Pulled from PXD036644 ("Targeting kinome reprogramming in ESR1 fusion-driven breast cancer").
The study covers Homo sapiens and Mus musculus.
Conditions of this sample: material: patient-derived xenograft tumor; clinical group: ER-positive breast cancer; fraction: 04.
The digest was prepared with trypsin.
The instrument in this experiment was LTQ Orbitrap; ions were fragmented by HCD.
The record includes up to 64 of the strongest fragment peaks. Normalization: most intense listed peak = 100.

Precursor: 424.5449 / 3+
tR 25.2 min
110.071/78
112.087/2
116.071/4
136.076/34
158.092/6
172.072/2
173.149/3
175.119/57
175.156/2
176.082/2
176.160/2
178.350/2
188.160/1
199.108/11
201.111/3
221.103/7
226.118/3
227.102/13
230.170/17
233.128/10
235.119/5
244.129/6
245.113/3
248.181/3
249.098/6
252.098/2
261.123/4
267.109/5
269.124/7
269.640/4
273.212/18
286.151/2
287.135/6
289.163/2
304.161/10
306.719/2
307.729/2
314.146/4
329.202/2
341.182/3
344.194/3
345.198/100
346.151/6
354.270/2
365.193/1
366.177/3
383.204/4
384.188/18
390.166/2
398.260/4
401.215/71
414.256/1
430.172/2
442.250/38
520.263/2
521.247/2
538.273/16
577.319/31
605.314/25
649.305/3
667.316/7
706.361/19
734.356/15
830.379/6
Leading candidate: [TMT6plex]-DPYEHPER (firm, 99%)
Molecular formula: C53[13C]4H83N14[15N]O18 | Precursor mass error: -1.3 ppm | Bond coverage: 7 of 7
Identified fragments: imm. H 110.071, imm. R-NH3 112.087, imm. Y 136.076, y1-NH3 158.092, y1 175.119, int PE-CO 199.108, y3++ 201.111, int PE 227.102, intact tag 230.170, int PY-CO 233.128, int HP 235.119, int EH-H2O 249.098, int PY 261.123, int EH 267.109, y4++ 269.640, y2-H2O 286.151, y2-NH3 287.135, y2 304.161, b1 345.198, y3-H2O 383.204, y3-NH3 384.188, int PYE 390.166, y3 401.215, a2 414.256, int YEH 430.172, b2 442.250, y4-H2O 520.263, y4-NH3 521.247, y4 538.273, a3 577.319, b3 605.314, y5-H2O 649.305, y5 667.316, a4 706.361, b4 734.356, y6 830.379